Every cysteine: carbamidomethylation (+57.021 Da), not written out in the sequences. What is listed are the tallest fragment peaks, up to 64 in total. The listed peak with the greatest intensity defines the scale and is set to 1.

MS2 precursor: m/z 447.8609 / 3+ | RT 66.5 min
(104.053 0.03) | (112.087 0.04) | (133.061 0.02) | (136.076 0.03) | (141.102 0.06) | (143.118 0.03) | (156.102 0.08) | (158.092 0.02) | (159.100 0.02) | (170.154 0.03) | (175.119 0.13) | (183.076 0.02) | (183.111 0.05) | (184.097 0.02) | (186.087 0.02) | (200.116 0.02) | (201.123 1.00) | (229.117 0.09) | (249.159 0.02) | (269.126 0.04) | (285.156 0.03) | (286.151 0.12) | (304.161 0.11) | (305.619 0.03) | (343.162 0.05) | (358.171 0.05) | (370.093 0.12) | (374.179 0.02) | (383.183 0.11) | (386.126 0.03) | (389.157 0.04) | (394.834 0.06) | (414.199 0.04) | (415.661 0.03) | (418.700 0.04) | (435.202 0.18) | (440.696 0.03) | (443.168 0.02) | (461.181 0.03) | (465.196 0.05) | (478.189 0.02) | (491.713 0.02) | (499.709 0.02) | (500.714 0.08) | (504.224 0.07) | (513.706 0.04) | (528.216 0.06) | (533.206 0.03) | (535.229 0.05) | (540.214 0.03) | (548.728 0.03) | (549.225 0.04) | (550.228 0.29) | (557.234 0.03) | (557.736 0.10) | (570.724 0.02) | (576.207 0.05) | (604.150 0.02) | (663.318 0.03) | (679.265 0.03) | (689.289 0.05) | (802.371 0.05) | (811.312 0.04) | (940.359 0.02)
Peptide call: unassigned
Precursor neutral mass: 1340.561 Da

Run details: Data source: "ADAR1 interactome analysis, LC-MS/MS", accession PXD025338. Biological source: Homo sapiens. Protein cleavage by trypsin. How were the spectra acquired? On Q Exactive, using HCD.